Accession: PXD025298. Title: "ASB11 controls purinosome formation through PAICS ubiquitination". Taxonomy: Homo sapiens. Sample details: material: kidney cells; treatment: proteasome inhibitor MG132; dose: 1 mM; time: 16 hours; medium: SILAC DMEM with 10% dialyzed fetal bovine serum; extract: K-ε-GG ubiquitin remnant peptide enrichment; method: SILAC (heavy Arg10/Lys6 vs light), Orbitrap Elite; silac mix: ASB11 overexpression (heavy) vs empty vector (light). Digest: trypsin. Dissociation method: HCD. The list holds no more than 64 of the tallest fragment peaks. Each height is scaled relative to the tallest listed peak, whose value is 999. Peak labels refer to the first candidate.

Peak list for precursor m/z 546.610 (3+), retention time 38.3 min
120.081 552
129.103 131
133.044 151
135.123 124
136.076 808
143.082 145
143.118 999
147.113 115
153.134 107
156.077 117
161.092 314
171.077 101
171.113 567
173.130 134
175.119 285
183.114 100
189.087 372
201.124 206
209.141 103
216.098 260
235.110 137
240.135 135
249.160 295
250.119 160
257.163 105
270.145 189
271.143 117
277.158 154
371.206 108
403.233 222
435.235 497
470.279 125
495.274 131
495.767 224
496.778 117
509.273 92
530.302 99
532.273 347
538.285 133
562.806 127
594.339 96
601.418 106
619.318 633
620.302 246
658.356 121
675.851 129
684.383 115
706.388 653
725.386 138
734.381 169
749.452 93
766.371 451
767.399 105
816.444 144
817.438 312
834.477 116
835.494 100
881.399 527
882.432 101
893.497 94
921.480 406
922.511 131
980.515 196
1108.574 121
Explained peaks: 175.119 [y1 +R], 403.233 [y3 +VE], 532.273 [y4 +E], 619.318 [y5 +S], 766.371 [y6 +F], 881.399 [y7 +D], 1108.574 [y9 +QV], 675.851 [y10^2 +K(gg)], 725.386 [y11^2 +V], 189.087 [b2 +ST], 530.302 [b4 +VK(gg)], 658.356 [b5 +Q], 767.399 [y12-NH3^2], 171.077 [b2-H2O], 270.145 [b3-H2O], 161.092 [a2], 470.279 [int. VK(gg)Q], 120.081 [immonium F]
Candidate: STVK(gg)QVDFSEVER (confident)
Explained intensity: 33%
Cleavages seen: 10 of 12
Measured neutral mass: 1636.808 Da
Order not shown by the fragments: S1-T2, V11-E12